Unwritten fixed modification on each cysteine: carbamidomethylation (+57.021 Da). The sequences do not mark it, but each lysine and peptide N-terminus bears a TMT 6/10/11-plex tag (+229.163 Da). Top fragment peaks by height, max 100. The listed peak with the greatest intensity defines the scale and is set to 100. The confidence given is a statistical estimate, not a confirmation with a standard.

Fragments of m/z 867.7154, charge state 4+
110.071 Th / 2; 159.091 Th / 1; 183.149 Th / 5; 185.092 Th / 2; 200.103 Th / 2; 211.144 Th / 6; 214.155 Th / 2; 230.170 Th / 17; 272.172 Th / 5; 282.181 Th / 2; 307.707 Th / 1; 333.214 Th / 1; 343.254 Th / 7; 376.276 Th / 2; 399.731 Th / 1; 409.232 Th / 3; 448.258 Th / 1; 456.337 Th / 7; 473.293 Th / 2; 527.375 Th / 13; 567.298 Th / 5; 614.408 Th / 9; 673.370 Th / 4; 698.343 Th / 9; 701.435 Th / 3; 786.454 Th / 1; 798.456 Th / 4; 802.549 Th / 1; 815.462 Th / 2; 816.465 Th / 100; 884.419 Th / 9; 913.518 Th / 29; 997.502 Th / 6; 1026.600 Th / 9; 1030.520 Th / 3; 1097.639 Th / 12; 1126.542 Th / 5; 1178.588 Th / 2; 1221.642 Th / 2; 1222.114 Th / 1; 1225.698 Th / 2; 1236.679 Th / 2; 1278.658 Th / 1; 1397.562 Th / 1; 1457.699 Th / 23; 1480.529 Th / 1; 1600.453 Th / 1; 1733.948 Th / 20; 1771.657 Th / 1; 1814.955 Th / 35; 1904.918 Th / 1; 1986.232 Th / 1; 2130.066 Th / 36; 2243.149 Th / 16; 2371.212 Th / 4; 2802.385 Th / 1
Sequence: LLASSDPLAQIAEDKPYAELWMGTHPR (firm, 99%)
PTMs: only the fixed ones
Calculated mass: 3466.8325 Da
Precursor mass error: +0.0 ppm
Explained intensity: 88%
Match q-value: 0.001
Protein: Mannose-6-phosphate isomerase (MPI, P34949)
Protein positions: 30-56
Observed mass: 3466.832 Da
Order not fixed by the main ion series: A12-D14, P16-A18, G23-T24, P26-R27
Peak labels: 272.17 = y2 | 409.23 = y3 | 567.30 = y5 | 698.34 = y6 | 884.42 = y7 | 997.50 = y8 | 1126.54 = y9 | 1457.70 = y12 | 1814.96 = y13 | 2130.07 = y16 | 2243.15 = y17 | 2371.21 = y18 | 343.25 = b1 | 456.34 = b2 | 527.38 = b3 | 614.41 = b4 | 701.44 = b5 | 816.47 = b6 | 913.52 = b7 | 1026.60 = b8 | 1097.64 = b9 | 1225.70 = b10 | 798.46 = b6-H2O | 183.15 = internal-PL-CO | 200.10 = internal-AQ | 211.14 = internal-PL | 282.18 = internal-PLA | 473.29 = internal-DK | 673.37 = internal-AEDK | 110.07 = Imm-H | 159.09 = Imm-W | 230.17 = whole tag

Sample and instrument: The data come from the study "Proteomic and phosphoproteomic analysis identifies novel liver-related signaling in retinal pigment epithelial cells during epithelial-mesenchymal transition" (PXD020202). Origin (species): Homo sapiens. Cleaved with trypsin. The data come from Q Exactive. Note that fragments of known charge are reported as if singly charged.